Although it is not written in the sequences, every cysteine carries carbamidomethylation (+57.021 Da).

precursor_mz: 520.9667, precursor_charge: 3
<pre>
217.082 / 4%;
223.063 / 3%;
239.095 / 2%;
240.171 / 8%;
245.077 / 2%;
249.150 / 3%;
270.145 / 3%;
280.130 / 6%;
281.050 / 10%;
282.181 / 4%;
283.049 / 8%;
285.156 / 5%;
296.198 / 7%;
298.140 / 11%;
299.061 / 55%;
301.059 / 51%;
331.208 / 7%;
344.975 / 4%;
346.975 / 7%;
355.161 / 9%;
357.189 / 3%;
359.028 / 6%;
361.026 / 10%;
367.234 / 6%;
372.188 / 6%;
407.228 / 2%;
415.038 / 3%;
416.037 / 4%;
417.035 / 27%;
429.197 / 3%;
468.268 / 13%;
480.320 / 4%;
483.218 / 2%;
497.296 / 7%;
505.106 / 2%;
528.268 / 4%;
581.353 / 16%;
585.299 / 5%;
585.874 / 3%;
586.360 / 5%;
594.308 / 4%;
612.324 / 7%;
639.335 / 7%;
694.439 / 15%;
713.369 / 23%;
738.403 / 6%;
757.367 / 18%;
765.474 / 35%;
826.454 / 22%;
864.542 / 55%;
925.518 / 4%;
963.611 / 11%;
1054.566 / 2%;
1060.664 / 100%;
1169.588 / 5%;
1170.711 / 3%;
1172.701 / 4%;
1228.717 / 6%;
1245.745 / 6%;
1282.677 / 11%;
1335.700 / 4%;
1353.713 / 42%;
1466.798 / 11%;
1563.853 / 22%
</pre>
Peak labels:
1060.664 y10
864.542 y8
765.474 y7
581.353 y5
694.439 y6
468.268 y4
963.611 y9
298.140 b3-H2O
355.161 b4-H2O
296.198 PVV internal
331.208 y3
372.188 SVGQ internal
1245.745 y12
1228.717 y12-NH3
367.234 PVVA internal
285.156 VGQ internal
480.320 PVVAL internal
217.082 b2
483.218 b5-H2O
Likeliest peptide: ESVGQPVVALIHGVR
P(correct): 99%
Other possibilities: nothing close
Modifications: none
Molecular formula: C69H117N21O20
Theoretical neutral mass: 1559.8784 Da
Precursor error: -0.1 ppm
Intensity explained: 42%
Backbone bonds with an ion: 10 of 14
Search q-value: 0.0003
Precursor neutral mass: 1559.878 Da

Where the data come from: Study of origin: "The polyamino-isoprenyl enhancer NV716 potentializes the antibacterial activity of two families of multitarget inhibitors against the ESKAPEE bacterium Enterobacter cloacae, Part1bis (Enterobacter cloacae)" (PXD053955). Sample species: Enterobacter cloacae. Sample details: strain: ATCC 23355; material: cell lysate; extract: streptavidin enrichment of click-labelled proteins. Proteins were cut into peptides with trypsin. The peptides were measured on Q Exactive Plus. Fragments with a clear isotope pattern were recalculated as singly charged ions.